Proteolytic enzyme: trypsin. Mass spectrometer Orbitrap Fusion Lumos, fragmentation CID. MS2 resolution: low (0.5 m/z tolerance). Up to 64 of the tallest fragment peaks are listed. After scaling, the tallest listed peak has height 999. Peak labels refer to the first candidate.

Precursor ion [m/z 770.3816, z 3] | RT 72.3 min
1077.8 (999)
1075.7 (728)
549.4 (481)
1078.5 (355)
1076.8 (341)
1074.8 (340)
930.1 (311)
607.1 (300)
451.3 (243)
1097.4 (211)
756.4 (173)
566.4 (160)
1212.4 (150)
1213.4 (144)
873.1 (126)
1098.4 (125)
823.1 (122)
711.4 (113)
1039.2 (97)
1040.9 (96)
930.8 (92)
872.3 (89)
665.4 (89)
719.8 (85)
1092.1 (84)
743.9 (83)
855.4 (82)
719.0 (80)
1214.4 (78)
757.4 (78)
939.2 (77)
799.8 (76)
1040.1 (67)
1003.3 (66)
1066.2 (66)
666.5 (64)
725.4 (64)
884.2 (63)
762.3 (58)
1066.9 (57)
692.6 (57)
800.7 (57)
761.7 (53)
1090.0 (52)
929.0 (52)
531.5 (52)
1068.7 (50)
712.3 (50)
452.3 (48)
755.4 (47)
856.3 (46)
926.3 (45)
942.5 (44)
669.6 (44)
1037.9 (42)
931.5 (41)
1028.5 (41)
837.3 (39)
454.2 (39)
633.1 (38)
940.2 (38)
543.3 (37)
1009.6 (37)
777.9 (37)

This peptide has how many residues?
11 amino acid residues.

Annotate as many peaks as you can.
451.3 -> y(1); 452.3 -> y(1) iso1; 454.2 -> b(1); 549.4 -> b(6)^2; 566.4 -> y(2); 607.1 -> y(5)^2 or b(7)^2; 665.4 -> y(3); 823.1 -> b(8)^2; 855.4 -> y(9)^2; 872.3 -> b(9)^2; 930.1 -> b(10)^2; 1097.4 -> b(6); 1098.4 -> b(6) iso1; 1212.4 -> b(7); 1213.4 -> b(7) iso1

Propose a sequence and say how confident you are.
(+304.21)-C(+45.99)FC(+45.99)MTDDK(+304.21)VDK(+304.21)
Probability: 99%
Other possibilities: none found

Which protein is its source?
Ankyrin-2 (ANK2, Q01484), residues 1346 to 1356 (shared; other genes: 1).

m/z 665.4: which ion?
m/z 665.4 corresponds to y(3), i.e. the last 3 residues (VDK), charge 1+.

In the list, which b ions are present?
b1, b6, b7, b8, b9 and b10.

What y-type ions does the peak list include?
y1, y2, y3 and y9.